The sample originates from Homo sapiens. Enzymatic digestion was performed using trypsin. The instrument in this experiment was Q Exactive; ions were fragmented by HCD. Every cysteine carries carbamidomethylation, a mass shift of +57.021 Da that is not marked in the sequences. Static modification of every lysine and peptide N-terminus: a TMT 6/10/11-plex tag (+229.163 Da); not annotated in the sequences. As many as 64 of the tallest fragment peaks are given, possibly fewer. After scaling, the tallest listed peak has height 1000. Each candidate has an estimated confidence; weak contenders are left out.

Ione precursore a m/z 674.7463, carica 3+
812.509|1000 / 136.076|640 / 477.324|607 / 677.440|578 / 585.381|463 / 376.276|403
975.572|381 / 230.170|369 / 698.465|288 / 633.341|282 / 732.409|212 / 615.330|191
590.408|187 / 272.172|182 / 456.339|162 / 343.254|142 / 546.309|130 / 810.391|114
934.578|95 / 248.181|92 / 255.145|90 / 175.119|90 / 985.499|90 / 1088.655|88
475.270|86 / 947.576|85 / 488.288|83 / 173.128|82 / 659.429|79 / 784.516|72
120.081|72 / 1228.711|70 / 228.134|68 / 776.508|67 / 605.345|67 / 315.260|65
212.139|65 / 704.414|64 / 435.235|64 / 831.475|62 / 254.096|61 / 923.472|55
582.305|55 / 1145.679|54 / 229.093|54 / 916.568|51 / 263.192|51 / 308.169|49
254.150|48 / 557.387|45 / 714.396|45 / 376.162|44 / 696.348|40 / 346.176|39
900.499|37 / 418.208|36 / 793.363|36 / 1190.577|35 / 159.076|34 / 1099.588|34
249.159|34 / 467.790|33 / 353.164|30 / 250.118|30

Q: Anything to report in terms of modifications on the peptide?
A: The answer is no.

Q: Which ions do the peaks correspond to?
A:
812.509  b5
136.076  immonium Y
477.324  y2
677.440  y4
585.381  b3
376.276  y1
975.572  b6
230.170  intact tag
698.465  b4
590.408  y3
456.339  b2
343.254  b1
934.578  y7
1088.655  b7
947.576  a6
659.429  y4-H2O
784.516  a5
1228.711  b9-H2O
228.134  LN internal
776.508  y5
315.260  a1
1145.679  b8
916.568  y7-H2O
557.387  a3
159.076  GT internal
467.790  y7²⁺

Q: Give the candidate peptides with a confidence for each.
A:
- LIELNYLGTVSLTK (near certain, 99%)

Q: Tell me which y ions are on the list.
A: y1, y2, y3, y4, y5 and y7.

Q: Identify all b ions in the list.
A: b1, b2, b3, b4, b5, b6, b7 and b8.

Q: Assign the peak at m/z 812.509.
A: The m/z 812.509 peak is b5, meaning the first 5 residues (LIELN), charge 1+.